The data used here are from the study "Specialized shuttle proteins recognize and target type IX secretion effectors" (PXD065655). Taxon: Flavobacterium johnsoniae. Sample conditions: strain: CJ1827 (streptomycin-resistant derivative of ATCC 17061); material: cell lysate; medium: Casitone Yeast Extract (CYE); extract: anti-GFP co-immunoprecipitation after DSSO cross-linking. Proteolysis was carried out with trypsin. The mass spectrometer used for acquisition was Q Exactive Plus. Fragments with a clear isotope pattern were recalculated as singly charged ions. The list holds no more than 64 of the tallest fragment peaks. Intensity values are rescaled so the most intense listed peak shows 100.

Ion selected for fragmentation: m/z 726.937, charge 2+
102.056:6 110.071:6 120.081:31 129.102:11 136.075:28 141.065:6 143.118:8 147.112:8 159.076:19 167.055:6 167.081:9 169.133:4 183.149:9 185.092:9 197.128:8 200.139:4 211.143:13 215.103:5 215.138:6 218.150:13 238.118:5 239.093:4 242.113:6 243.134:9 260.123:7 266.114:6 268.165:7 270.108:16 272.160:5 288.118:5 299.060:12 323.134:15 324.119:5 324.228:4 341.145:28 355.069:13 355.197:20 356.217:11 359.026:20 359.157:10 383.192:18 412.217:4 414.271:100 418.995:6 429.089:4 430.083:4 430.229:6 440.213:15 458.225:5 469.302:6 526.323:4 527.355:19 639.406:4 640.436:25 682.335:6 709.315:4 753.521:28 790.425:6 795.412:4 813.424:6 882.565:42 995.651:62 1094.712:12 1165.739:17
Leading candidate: E[Carbamidomethyl]TAVLEILLPVAK 55%; alternatively [Carbamidomethyl]-ETAVLEILLPVAK 15%; alternatively something unlisted 30%
Assigned peaks (top candidate):
102.056: imm. E
129.102: y1-H2O
147.112: y1
159.076: a1
169.133: internal PV-CO
183.149: internal LP-CO
197.128: internal PV
200.139: y2-H2O
211.143: internal LP
215.138: internal LE-CO
218.150: y2
243.134: internal LE
260.123: a2
268.165: internal PVA
270.108: b2-H2O
272.160: internal TAV
288.118: b2
324.228: internal LLP
341.145: b3-H2O
356.217: internal LEI
359.157: b3
414.271: y4
430.229: a4
440.213: b4-H2O
458.225: b4
469.302: internal LEIL
527.355: y5
640.436: y6
682.335: b6-H2O
753.521: y7
813.424: b7
882.565: y8
995.651: y9
1094.712: y10